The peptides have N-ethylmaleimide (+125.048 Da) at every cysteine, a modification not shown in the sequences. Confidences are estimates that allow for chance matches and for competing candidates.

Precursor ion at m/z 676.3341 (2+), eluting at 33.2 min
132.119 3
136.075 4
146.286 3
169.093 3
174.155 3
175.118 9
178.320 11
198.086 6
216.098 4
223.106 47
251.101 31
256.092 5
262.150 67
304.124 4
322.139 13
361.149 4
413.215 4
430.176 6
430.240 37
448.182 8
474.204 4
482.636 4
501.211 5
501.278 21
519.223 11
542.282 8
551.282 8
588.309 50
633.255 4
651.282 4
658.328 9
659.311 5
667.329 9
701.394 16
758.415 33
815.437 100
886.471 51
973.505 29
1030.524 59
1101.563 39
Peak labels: 136.075 imm. Y; 175.118 y1; 198.086 internal AGS-H2O; 216.098 internal AGS; 223.106 a2; 251.101 b2; 304.124 b3-H2O; 322.139 b3; 361.149 b4-H2O; 413.215 y4-NH3; 430.240 y4; 448.182 b5-H2O; 501.278 y5; 519.223 b6-H2O; 542.282 y13-H2O^2+; 551.282 y13^2+; 588.309 y6; 633.255 b8-H2O; 667.329 p-H2O^2+; 701.394 y7; 758.415 y8; 815.437 y9; 886.471 y10; 973.505 y11; 1030.524 y12; 1101.563 y13
Ranking: {"SYAGSAGGLSAPSAR": "99%"}
Theoretical neutral mass: 1350.6528 Da
Precursor mass error: +0.6 ppm
Explained intensity: 82%
Bonds covered: 11 of 14
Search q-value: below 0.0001
Residues the ladder does not order: S1-Y2, P12-A14

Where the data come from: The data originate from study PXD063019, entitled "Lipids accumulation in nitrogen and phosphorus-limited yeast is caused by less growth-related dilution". Species listed for the study: Yarrowia lipolytica and Rhodotorula toruloides. Cleavage enzyme: trypsin. For these spectra the fragmentation method was HCD.